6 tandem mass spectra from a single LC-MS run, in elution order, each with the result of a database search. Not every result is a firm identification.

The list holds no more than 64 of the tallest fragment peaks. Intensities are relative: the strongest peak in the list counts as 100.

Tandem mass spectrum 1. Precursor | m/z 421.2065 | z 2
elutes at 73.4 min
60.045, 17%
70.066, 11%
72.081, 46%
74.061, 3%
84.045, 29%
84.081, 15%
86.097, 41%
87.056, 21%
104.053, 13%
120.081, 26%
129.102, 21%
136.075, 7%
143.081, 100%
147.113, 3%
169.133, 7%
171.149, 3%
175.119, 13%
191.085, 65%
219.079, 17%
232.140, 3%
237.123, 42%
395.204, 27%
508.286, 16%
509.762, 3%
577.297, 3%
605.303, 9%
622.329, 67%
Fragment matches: 60.045 is a1, 86.097 is imm(L/I), 87.056 is imm(N), 104.053 is imm(M), 136.075 is imm(Y), 175.119 is y1, 191.085 is a2, 219.079 is b2, 232.140 is y2, 395.204 is y3, 508.286 is y4, 605.303 is y5-17, 622.329 is y5
Possible identities:
#1 SMNLYGR as its M+1 isotope (near certain, 99%)

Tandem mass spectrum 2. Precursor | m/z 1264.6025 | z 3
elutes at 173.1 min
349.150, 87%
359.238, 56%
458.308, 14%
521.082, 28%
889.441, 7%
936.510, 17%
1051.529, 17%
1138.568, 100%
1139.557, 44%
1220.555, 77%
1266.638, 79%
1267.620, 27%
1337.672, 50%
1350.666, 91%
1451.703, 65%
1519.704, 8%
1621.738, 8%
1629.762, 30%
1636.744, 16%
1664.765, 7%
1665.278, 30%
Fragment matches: 349.150 is b3, 359.238 is y3, 458.308 is y4, 936.510 is y8, 1051.529 is y9, 1138.568 is y10, 1220.555 is y22(2+), 1266.638 is y11, 1337.672 is y12, 1350.666 is b13, 1451.703 is y13, 1664.765 is y31(2+), 1665.278 is y31(2+) isotope
Possible identities:
#1 GQYIAGYSEGKPVPGYLEEDNANAQSDTETFVALR as its M+2 isotope (very likely, 85%)

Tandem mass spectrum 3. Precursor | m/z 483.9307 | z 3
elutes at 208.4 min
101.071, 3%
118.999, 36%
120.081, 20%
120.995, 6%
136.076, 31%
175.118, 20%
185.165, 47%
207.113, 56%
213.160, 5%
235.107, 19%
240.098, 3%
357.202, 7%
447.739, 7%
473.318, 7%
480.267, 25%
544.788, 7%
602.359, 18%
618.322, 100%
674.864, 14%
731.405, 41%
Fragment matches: 101.071 is imm(Q), 136.076 is imm(Y), 175.118 is y1, 185.165 is a2, 207.113 is internal AY-28, 213.160 is b2, 235.107 is internal AY, 357.202 is y6-18(2+), 618.322 is y5, 731.405 is y6
Possible identities:
#1 LVSGAYQLSNEIR (likely, 80%)

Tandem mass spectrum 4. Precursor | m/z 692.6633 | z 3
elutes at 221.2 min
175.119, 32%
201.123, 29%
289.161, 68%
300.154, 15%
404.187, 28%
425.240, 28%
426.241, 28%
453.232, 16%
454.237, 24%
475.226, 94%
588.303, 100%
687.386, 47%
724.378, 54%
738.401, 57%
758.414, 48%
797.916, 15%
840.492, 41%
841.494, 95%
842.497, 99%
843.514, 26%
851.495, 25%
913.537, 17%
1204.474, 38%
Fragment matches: 175.119 is y1, 289.161 is y3, 300.154 is internal DLA, 404.187 is y4, 475.226 is y5, 588.303 is y6, 687.386 is y7, 758.414 is y8, 1204.474 is b10
Possible identities:
#1 LNDDTQLEC(cam)DLAVLADGGR as its M+1 isotope (very likely, 90%)

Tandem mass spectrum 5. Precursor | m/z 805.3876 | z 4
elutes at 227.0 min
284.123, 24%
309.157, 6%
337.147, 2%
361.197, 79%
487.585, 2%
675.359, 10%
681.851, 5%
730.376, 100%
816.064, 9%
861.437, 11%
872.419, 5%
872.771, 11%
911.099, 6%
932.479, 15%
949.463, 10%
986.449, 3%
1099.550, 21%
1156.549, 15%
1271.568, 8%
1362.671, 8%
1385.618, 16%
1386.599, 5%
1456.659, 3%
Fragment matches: 284.123 is b3-18, 361.197 is y2, 675.359 is y5, 681.851 is y11(2+), 730.376 is y12(2+), 861.437 is y6, 872.419 is y22(3+), 932.479 is y7, 1271.568 is b23(2+), 1362.671 is y11
Possible identities:
#1 EATANDGLDELREDLDPPGYLAWAKDWR as its M+2 isotope (very likely, 85%)

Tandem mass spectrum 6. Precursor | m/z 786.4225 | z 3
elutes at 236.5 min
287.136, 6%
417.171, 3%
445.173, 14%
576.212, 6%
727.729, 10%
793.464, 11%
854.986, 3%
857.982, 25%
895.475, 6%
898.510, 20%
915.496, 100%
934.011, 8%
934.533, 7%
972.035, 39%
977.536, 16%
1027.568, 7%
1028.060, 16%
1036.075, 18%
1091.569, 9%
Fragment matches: 287.136 is b3, 793.464 is y13(2+), 857.982 is y14(2+), 915.496 is y15(2+), 972.035 is y16(2+), 1027.568 is y17-17(2+), 1036.075 is y17(2+), 1091.569 is y18-17(2+)
Possible identities:
#1 SAQQLN(deam)EQLLGLLRDQFNLR (very likely, 90%)

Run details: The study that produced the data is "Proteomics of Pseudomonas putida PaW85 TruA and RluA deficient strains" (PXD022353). The material is from Pseudomonas putida KT2440. Recorded for this sample: strain: PaW85 (KT2440 isogenic); material: whole cells; genotype: truA deletion; medium: M9 glucose + casamino acids; time: mid-log phase. Protease: trypsin. Spectra from LTQ Orbitrap XL.